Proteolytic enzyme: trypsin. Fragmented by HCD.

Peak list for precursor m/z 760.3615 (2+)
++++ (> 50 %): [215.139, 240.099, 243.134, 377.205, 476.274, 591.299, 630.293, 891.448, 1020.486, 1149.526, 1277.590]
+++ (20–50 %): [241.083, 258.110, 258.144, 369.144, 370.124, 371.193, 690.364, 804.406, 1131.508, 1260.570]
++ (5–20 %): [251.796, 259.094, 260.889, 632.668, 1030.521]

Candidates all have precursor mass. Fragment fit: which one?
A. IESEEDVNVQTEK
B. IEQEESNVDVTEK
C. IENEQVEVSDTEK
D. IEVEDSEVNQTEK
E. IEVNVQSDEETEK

Choose B, IEQEESNVDVTEK. Totals of matched b and y ions: 3 for A, 11 for B, 3 for C, 3 for D and 3 for E.

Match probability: 99%
Labelled peaks: 377.21 is y_3 | 476.27 is y_4 | 591.30 is y_5 | 690.36 is y_6 | 804.41 is y_7 | 891.45 is y_8 | 1020.49 is y_9 | 1149.53 is y_10 | 1277.59 is y_11 | 243.13 is b_2 | 371.19 is b_3 | 258.14 is y_2-18 | 1131.51 is y_10-18 | 1260.57 is y_11-17 | 630.29 is y_11-18^2 | 215.14 is a_2 | 240.10 is int EQ-18 | 241.08 is int EE-18 | 258.11 is int EQ | 259.09 is int EE